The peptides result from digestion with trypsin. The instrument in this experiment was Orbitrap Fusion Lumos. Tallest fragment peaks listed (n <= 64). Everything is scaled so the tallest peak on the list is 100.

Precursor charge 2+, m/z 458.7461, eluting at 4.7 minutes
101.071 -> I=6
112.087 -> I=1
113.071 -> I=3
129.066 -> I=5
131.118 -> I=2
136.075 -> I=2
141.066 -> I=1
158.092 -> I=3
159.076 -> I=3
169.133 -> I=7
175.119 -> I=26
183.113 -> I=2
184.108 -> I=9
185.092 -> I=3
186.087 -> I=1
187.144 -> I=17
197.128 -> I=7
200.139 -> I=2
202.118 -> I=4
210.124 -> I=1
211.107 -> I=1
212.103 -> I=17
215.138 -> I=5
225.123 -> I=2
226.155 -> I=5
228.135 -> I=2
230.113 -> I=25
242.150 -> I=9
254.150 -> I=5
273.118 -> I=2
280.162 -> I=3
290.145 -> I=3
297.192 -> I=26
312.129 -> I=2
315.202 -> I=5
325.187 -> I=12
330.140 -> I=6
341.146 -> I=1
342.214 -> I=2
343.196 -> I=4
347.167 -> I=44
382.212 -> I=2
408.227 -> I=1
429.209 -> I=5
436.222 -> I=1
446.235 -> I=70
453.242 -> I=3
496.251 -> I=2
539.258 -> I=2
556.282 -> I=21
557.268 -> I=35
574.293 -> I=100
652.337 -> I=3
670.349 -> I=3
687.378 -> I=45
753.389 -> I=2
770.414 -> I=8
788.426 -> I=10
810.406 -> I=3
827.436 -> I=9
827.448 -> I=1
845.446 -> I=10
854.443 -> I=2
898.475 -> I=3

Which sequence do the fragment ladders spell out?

Precursor m/z 458.7461 at 2+ works out to 915.478 Da neutral mass.

y ions, from the C-terminus, starting at water plus a proton (19.018):
y1 175.119: +156.101 = R
y2 290.145: +115.026 = D
y3 347.167: +57.022 = G
y4 446.235: +99.068 = V
y5 574.293: +128.058 = Q
y6 687.378: +113.085 = L/I
y7 788.426: +101.048 = T
y8 845.446: +57.020 = G
The gap from the last y ion to the whole peptide (MH+) is 71.04, which corresponds to A

b-ion ladder, read starting at the N-terminus, from a single proton (1.007):
b? 129.066: +128.059 = a gap, perhaps Q, or A + G
b? 230.113: +101.047 = T
b? 343.196: +113.083 = L/I

With a calculated mass of 915.477 Da, AGTLQVGDR is the matched peptide. The ladders do not distinguish L from I.

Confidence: very high
Explained peaks: y5 (574.293); y4 (446.235); y6 (687.378); y3 (347.167); y5-NH3 (557.268); y1 (175.119); b3 (230.113); y5-H2O (556.282); internal-TL-CO (187.144); b3-H2O (212.103); b4-H2O (325.187); y7 (788.426); y8 (845.446); y8-H2O (827.436); internal-LQ (242.150); y7-H2O (770.414); internal-TL-H2O (197.128); y3-NH3 (330.140); a2 (101.071); b2 (129.066); a4 (315.202); internal-TL (215.138); y4-NH3 (429.209); b4 (343.196); a3 (202.118); y6-NH3 (670.349); y1-NH3 (158.092); b5-H2O (453.242); internal-GT (159.076); y2 (290.145); y2-NH3 (273.118); internal-QV-CO (200.139); internal-QV (228.135); internal-GT-H2O (141.066); imm R-NH3 (112.087)